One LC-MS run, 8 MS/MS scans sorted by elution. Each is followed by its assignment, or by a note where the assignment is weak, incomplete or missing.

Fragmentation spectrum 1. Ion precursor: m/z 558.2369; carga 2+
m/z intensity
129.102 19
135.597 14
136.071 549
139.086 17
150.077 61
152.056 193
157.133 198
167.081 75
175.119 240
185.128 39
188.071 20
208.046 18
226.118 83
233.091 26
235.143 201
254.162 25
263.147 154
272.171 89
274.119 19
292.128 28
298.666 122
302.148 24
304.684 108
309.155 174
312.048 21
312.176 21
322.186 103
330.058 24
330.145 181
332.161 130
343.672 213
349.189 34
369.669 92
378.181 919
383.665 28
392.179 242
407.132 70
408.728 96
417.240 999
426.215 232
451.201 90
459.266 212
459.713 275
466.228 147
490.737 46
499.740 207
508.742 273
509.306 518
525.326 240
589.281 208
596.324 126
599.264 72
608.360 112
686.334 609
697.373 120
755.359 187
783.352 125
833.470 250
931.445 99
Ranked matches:
1. VYS(ph)PYNHR (confident, 99%)
Species: Homo sapiens
Ion assignments:
y6-H3PO4++	378.18
y5+	686.33
y7-H3PO4++	459.71
y1+	175.12
y3+	426.22
y5++	343.67
y4+	589.28
a2+	235.14
y6-H3PO4+	755.36
b3-H3PO4+	332.16
y2+	312.18

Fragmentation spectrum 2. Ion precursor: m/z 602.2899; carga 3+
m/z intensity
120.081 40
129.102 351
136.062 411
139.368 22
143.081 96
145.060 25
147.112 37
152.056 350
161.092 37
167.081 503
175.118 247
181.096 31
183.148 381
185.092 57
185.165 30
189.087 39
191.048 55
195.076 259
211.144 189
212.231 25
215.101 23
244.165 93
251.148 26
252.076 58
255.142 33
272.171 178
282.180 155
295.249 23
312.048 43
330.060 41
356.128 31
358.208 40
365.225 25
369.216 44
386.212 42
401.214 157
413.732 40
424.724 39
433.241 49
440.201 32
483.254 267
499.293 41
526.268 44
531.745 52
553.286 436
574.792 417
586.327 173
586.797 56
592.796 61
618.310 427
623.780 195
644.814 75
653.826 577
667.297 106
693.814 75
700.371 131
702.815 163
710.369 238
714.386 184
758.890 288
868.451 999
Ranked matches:
1. KLMHSNS(ph)LNNSNIPR (tentative, 55%)
2. KLMHS(ph)NSLNNSNIPR (doubtful, 35%)
Same sequence; the site is what is uncertain.
Species: Homo sapiens
Ion assignments (first sequence):
y1+	175.12
y2+	272.17
y5+	586.33
y6+	700.37
y4+	499.29
y2-NH3+	255.14

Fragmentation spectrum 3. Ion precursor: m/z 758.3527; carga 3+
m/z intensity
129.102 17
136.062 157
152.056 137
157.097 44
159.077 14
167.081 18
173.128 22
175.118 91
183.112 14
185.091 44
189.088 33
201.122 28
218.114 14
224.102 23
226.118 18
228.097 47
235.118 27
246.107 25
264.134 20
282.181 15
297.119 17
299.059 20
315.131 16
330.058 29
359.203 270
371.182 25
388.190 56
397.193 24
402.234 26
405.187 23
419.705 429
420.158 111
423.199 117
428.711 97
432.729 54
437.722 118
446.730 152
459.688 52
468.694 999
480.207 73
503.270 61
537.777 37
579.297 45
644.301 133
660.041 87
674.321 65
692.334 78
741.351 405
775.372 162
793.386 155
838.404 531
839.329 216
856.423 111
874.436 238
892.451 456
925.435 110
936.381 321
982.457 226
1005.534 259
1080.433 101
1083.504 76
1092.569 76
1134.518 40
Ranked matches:
1. TPSHPTATVLSTGSPPS(ph)ESPSR (leaning, 80%)
2. TPSHPTATVLSTGSPPSES(ph)PSR (doubtful, 20%)
Same sequence; the site is what is uncertain.
Species: Homo sapiens
Ion assignments (first sequence):
y8++	468.69
y8-H3PO4+	838.40
b9+	892.45
y8-H3PO4++	419.71
y7-H3PO4+	741.35
y8+	936.38
y3+	359.20
b10+	1005.53
b9-H2O+	874.44
y10-H3PO4+	982.46
y7+	839.33
b8-H2O+	775.37
b8+	793.39
b9++	446.73
y6-H3PO4+	644.30
b9-H2O++	437.72
b4+	423.20
y9-H3PO4+	925.44
y10+	1080.43
y1+	175.12
b7+	692.33
b11+	1092.57
y11-H3PO4+	1083.50
b7-H2O+	674.32
b10++	503.27
b8-H2O++	388.19
y8-H2O++	459.69
int STG-H2O	228.10
int PS	185.09
int PS-CO	157.10
b11-H2O++	537.78
int ST	189.09
int TV	201.12
int HP	235.12
y7-H3PO4++	371.18
int STG	246.11
b8++	397.19
b4-H2O+	405.19
int TV-CO	173.13
int PS-H2O	167.08
int TV-H2O	183.11
int TG	159.08

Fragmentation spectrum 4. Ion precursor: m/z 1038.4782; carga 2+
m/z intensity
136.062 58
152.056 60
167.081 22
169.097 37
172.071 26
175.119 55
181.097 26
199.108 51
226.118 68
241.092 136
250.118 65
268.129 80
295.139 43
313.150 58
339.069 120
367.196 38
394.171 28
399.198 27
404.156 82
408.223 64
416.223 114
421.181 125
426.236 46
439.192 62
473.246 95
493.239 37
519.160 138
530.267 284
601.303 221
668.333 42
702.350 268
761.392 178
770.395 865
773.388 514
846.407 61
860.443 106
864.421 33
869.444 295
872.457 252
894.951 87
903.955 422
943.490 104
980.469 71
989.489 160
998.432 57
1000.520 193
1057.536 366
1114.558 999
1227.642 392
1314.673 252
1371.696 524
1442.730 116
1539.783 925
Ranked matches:
1. NGS(ph)PTPAGSLGGGAVATAGGPGSR (confident, 99%)
Species: Homo sapiens
Ion assignments:
y14+	1114.56
y19+	1539.78
y19++	770.40
y17+	1371.70
y9+	773.39
y22-H3PO4++	903.96
y15+	1227.64
y13+	1057.54
y21++	869.44
y6+	530.27
y8+	702.35
y10+	872.46
y16+	1314.67
y7+	601.30
y12+	1000.52
y19-H2O++	761.39
prec-H3PO4++	989.49
b5-H2O+	519.16
b3-H3PO4+	241.09
b3+	339.07
y18+	1442.73
y4+	416.22
y21-H2O++	860.44
y11+	943.49
y5+	473.25
int PAG	226.12
b5-H3PO4+	439.19
int PAGS	313.15
y1+	175.12
int PT	199.11
int PAGSL	426.24
int PTPA	367.20
int PA	169.10
b10-H3PO4+	864.42
y4-NH3+	399.20
b2+	172.07
int PT-H2O	181.10

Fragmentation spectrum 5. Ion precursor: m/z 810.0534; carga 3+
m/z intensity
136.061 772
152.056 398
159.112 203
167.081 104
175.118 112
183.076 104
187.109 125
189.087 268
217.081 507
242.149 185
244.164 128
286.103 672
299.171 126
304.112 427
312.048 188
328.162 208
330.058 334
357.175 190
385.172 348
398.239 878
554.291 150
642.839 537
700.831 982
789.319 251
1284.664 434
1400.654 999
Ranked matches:
1. SESVANLQAQPSLNSIHSS(ph)PGPK (leaning, 75%)
2. SESVANLQAQPSLNSIHS(ph)SPGPK (doubtful, 15%)
Same sequence; the site is what is uncertain.
Species: Homo sapiens
Ion assignments (first sequence):
y13+	1400.65
y13++	700.83
y4+	398.24
b3-H2O+	286.10
b2+	217.08
b3+	304.11
b4-H2O+	385.17
a2+	189.09
y7+	789.32
int QAQ	328.16
int SV-CO	159.11
int LQ	242.15
y6-H3PO4+	554.29
y2+	244.16
int ANL	299.17
int SV	187.11

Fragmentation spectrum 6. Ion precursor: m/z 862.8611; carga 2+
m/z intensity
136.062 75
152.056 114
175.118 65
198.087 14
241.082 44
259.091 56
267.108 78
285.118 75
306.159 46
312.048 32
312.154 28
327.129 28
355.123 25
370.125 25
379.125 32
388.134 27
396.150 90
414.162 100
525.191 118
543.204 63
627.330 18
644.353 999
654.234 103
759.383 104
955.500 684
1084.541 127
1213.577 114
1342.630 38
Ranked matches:
1. S(ph)SQEEEPVDPQLMR (tentative, 55%)
2. SS(ph)QEEEPVDPQLMR (tentative, 45%)
Same sequence; the site is what is uncertain.
Species: Homo sapiens
Ion assignments (first sequence):
y5+	644.35
y8+	955.50
y9+	1084.54
y10+	1213.58
y6+	759.38
b4-H3PO4+	414.16
b3-H3PO4+	285.12
y1+	175.12
b5-H3PO4+	543.20
int EE	259.09
y2+	306.16
int EE-H2O	241.08
y11+	1342.63
int PVD	312.15
int EEE	388.13
int EEE-H2O	370.13
y5-NH3+	627.33

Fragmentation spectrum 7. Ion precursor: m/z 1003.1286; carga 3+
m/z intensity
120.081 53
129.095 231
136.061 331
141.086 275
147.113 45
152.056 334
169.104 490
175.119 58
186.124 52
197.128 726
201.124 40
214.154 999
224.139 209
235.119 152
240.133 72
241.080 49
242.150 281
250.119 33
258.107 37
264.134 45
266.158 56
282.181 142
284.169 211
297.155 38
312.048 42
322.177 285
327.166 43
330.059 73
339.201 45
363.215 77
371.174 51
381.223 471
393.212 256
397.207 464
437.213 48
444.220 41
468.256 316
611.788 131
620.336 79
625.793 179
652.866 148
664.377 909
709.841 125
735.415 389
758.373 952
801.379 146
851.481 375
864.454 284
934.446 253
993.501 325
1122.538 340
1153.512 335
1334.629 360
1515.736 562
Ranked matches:
1. QLPALDGSLM(ox)GPES(ph)PPAQEEEAPVSPHK (fairly confident, 95%)
2. QLPALDGS(ph)LM(ox)GPESPPAQEEEAPVSPHK (doubtful, 5%)
Same sequence; the site is what is uncertain.
Species: Homo sapiens
Ion assignments (first sequence):
a2+	214.15
y14++	758.37
y6+	664.38
int PV	197.13
y14+	1515.74
y3+	381.22
int PALD	397.21
y7+	735.42
y26-H3PO4++	1334.63
y10+	1122.54
y9+	993.50
y4+	468.26
b3-NH3+	322.18
y8+	864.45
b2+	242.15
b4-NH3+	393.21
y18-H3PO4++	934.45
y2+	284.17
b2-H2O+	224.14
y11++	625.79
int PH	235.12
int LPA	282.18
y13++	709.84
b6-H2O+	620.34
y3-H2O+	363.22
b3+	339.20
y1+	147.11
int SL	201.12
int PAQ	297.16
int QE	258.11

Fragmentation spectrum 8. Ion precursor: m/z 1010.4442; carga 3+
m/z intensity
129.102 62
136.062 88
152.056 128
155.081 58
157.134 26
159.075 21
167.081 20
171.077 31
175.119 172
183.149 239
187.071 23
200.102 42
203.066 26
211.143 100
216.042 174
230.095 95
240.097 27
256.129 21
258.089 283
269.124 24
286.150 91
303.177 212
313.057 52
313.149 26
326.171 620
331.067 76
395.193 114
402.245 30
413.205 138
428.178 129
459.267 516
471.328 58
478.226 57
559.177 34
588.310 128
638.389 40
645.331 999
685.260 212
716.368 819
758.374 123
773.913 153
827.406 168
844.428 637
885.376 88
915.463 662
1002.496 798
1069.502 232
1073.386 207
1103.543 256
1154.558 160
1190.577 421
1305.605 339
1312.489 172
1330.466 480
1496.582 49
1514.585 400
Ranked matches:
1. IAPC(cam)PSQDSLY(ph)SDPLDSTSAQAGEGVQR (leaning, 80%)
2. IAPC(cam)PSQDSLYS(ph)DPLDSTSAQAGEGVQR (doubtful, 10%)
Same sequence; the site is what is uncertain.
Species: Homo sapiens
Ion assignments (first sequence):
y6+	645.33
y7+	716.37
y10+	1002.50
y9+	915.46
y8+	844.43
int DPL	326.17
y4+	459.27
y12+	1190.58
b13+	1514.59
y13+	1305.61
int PC(cam)	258.09
y11+	1103.54
int PL-CO	183.15
b10+	1069.50
y2+	303.18
int PC(cam)PSQD	685.26
immonium Y(ph)	216.04
y1+	175.12
y8-NH3+	827.41
int SDPL	413.21
int PSQD	428.18
y5+	588.31
y15++	758.37
int PL	211.14
int PC(cam)-CO	230.10
y2-NH3+	286.15
int Y(ph)S	331.07
int Y(ph)S-H2O	313.06
b13-H2O+	1496.58
int AQ	200.10
int DSLY(ph)	559.18
y3+	402.25
int DS	203.07
int PSQ	313.15
a2+	157.13
int GE	187.07
int SA	159.08

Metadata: The origin of the sample is Homo sapiens. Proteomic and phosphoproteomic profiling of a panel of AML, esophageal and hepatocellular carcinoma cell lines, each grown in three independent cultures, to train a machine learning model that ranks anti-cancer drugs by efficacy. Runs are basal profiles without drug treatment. Conditions of this sample: material: cancer cell line. The digestion used trypsin. The mass spectrometer was Q Exactive Plus.